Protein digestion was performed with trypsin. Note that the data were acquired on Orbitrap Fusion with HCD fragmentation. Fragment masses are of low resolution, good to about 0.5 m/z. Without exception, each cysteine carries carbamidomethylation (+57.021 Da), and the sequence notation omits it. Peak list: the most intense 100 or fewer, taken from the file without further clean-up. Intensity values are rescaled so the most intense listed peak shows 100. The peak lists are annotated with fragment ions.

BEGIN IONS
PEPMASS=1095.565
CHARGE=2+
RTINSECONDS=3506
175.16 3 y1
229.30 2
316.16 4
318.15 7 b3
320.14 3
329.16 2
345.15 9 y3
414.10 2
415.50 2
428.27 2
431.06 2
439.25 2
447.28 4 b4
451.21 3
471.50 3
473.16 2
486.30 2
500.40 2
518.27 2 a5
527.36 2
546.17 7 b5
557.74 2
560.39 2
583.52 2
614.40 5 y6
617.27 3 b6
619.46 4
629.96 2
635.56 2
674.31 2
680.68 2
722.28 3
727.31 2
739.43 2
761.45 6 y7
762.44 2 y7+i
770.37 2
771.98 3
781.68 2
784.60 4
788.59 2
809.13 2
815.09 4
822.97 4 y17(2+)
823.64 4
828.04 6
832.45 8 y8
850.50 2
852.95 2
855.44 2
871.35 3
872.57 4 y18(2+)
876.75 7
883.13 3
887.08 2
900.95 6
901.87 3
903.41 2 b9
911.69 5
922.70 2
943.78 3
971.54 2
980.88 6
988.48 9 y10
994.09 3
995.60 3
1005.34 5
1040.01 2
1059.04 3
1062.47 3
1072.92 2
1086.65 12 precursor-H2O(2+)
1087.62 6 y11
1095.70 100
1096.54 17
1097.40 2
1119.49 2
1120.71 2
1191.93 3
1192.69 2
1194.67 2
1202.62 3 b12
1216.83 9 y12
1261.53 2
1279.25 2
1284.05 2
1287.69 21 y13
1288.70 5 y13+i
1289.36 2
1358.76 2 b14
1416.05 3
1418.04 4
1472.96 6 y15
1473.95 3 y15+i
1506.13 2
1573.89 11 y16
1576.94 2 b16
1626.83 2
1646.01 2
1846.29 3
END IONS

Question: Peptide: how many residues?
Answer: The peptide has 22 residues.

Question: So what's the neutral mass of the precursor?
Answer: Take the m/z, subtract 1.00728, multiply what remains by 2, and you get 2189.115 Da.

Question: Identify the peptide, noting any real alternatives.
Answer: MVSEVATGKAEVGVAFGPDVAR
Confidence: 99%
Next best: n/a

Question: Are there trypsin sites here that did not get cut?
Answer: 1: after K9.

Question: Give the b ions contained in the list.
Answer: b3, b4, b5, b6, b9, b12, b14 and b16.